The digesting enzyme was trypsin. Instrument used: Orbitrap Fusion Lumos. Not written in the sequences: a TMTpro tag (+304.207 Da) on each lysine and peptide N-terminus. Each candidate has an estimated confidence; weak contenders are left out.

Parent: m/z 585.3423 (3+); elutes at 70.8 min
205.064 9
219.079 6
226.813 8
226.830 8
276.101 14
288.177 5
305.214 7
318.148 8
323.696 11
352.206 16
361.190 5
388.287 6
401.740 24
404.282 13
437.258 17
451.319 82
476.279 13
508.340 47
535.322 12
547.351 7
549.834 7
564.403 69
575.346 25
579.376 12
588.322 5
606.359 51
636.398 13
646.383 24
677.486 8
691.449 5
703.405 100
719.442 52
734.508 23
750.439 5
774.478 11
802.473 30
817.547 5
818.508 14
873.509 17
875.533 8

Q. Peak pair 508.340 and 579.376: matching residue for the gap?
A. Between the peaks lies a gap of 71.036, matching alanine (A), for which the residue mass is 71.037.

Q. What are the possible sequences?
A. {"VMALVGENGAGK": "high"}

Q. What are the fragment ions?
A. 305.214: whole tag, 404.282: b1, 451.319: y1, 508.340: y2, 535.322: b2, 579.376: y3, 606.359: b3, 636.398: y4, 691.449: a4, 719.442: b4, 750.439: y5, 818.508: b5, 875.533: b6
Further peaks fit a co-eluting peptide: GNVAGVAM(+15.99)GLIK, 3+, precursor 585.35. Ions: 476.279: b2, 564.403: y2, 575.346: b3, 646.383: b4, 677.486: y3, 703.405: b5, 734.508: y4, 802.473: b6, 873.509: b7